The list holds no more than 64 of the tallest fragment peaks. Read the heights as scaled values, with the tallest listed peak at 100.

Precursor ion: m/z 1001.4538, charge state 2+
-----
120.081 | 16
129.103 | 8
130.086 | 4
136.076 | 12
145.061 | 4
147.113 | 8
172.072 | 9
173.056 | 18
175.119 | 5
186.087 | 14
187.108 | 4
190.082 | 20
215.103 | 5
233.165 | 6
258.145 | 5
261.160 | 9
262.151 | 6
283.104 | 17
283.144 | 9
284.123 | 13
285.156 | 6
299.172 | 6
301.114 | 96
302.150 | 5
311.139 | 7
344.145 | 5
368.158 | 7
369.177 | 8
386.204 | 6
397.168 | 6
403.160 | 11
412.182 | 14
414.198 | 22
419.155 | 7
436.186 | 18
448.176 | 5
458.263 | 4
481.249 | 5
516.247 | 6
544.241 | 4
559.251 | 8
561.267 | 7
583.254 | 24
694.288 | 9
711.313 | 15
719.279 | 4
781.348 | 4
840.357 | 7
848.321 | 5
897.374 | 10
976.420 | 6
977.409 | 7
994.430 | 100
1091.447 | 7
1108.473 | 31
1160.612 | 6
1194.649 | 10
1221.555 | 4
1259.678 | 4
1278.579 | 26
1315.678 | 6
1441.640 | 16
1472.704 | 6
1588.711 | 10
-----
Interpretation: DGQIFYGINPGEQFC(cam)EK
Probability correct: 0.99
Chemical formula: C89H128N22O29S; Calculated monoisotopic mass: 2000.8938 Da; Cleavages seen: 14 of 16; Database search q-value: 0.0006; Observed mass: 2000.893 Da
Matched peaks: 147.113 y1, 436.186 y3, 583.254 y4, 711.313 y5, 840.357 y6, 897.374 y7, 994.430 y8, 1108.473 y9, 1221.555 y10, 1278.579 y11, 1441.640 y12, 1588.711 y13, 173.056 b2, 301.114 b3, 414.198 b4, 561.267 b5, 781.348 b7, 129.103 y1-H2O, 130.086 y1-NH3, 258.145 y2-H2O, 419.155 y3-NH3, 694.288 y5-NH3, 976.420 y8-H2O, 977.409 y8-NH3, 1091.447 y9-NH3, 283.104 b3-H2O, 397.168 b4-NH3, 544.241 b5-NH3, 145.061 a2, 386.204 a4, 186.087 internal GQ, 233.165 internal IF-CO, 261.160 internal IF, 283.144 internal FY-CO, 284.123 internal PGE, 285.156 internal GIN, 299.172 internal GQI, 311.139 internal FY, 368.158 internal FYG, 412.182 internal PGEQ, 559.251 internal PGEQF, 719.279 internal PGEQFC(cam), 120.081 immonium F, 136.076 immonium Y

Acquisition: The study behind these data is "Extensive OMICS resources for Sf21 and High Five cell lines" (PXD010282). Species listed for the study: Spodoptera frugiperda and Trichoplusia ni. Experimental condition: strain: Sf21; material: cells; extract: tryptic peptides, high pH reversed-phase prefractionated; method: MaxQuant Andromeda peak list, HCD FTMS. Protein cleavage by trypsin. Fragment m/z values are singly charged equivalents where a charge could be assigned, and as recorded otherwise.